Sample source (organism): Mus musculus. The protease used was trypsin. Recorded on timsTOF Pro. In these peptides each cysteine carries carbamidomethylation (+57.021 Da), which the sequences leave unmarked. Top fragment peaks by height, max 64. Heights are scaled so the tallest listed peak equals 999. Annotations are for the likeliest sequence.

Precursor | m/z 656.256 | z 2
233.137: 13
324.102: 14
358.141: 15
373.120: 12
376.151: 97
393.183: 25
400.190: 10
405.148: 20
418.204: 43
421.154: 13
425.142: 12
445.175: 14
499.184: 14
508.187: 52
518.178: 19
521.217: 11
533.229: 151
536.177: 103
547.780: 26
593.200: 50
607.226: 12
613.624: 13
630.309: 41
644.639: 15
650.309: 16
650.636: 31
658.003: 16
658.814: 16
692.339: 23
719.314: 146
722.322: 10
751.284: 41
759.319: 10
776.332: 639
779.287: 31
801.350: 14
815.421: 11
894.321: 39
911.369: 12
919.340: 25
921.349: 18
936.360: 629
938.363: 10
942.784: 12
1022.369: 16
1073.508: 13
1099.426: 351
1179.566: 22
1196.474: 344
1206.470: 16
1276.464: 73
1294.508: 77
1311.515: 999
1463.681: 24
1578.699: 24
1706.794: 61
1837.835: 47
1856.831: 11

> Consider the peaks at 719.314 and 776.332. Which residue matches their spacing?
Observed difference: 57.018. Matching residue: glycine (G). Residue mass: 57.021.

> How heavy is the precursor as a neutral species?
Multiplying (m/z − 1.00728) by 2 gives a neutral mass of 1310.497 Da.

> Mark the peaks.
418.204 = y3 +QDR, 533.229 = y4 +D, 719.314 = y5 +W, 776.332 = y6 +G, 936.360 = y7 +C, 1099.426 = y8 +Y, 1196.474 = y9 +P, 376.151 = b3 +DPY, 536.177 = b4 +C, 593.200 = b5 +G, 779.287 = b6 +W, 894.321 = b7 +D, 1022.369 = b8 +Q, 400.190 = y3-H2O, 759.319 = y6-NH3, 919.340 = y7-NH3, 358.141 = b3-H2O, 518.178 = b4-H2O, 508.187 = a4, 751.284 = a6, 324.102 = int YC, 421.154 = int PYC

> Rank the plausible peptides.
DPYCGWDQDR (0.99)

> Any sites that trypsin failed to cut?
Zero missed sites.

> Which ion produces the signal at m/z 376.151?
The m/z 376.151 peak is b3, meaning the first 3 residues (DPY), charge 1+.

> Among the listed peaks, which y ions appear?
y3, y4, y5, y6, y7, y8 and y9.